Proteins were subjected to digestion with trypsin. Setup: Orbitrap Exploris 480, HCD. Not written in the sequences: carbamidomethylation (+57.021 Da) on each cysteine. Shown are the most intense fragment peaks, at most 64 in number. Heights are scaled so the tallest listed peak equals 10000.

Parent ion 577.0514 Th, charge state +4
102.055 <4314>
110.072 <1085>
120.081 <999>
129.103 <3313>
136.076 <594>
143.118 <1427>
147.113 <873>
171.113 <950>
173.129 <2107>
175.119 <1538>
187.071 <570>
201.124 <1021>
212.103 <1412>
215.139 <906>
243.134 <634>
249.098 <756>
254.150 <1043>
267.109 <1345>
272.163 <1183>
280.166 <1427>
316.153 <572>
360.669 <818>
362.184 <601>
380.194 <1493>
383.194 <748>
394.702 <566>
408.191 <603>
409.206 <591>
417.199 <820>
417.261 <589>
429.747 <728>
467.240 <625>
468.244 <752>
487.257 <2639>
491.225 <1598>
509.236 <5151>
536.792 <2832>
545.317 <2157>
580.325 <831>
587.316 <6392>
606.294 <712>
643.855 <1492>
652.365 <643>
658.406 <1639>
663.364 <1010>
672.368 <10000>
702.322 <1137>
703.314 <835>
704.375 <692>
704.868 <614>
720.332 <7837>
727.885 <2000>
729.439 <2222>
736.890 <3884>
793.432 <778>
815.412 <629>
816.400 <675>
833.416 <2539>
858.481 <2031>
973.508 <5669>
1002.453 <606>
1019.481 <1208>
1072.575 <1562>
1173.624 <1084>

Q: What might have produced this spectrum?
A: EHLEPNLEGLTVDEAIQNKR, near certain, 99%

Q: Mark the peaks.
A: a1 = 102.055 | immonium H = 110.072 | int(GL-CO) = 143.118 | int(GL) = 171.113 | int(TV-CO) = 173.129 | y1 = 175.119 | int(EG) = 187.071 | int(TV) = 201.124 | int(PN) = 212.103 | int(LT) = 215.139 | int(LE) = 243.134 | b2-H2O = 249.098 | int(GLT-H2O) = 254.150 | b2 = 267.109 | int(GLT) = 272.163 | int(TVD) = 316.153 | b6^2+ = 360.669 | b3-H2O = 362.184 | b3 = 380.194 | y3 = 417.261 | y7^2+ = 429.747 | y8^2+ = 487.257 | b4-H2O = 491.225 | b4 = 509.236 | y9^2+ = 536.792 | y4 = 545.317 | y10^2+ = 587.316 | b5 = 606.294 | y11^2+ = 643.855 | y5 = 658.406 | y12-H2O^2+ = 663.364 | y12^2+ = 672.368 | b6-H2O = 702.322 | b6 = 720.332 | y13-H2O^2+ = 727.885 | y6 = 729.439 | y13^2+ = 736.890 | y14^2+ = 793.432 | b7-H2O = 815.412 | b7 = 833.416 | y7 = 858.481 | y8 = 973.508 | b9-NH3 = 1002.453 | b9 = 1019.481 | y9 = 1072.575 | y10 = 1173.624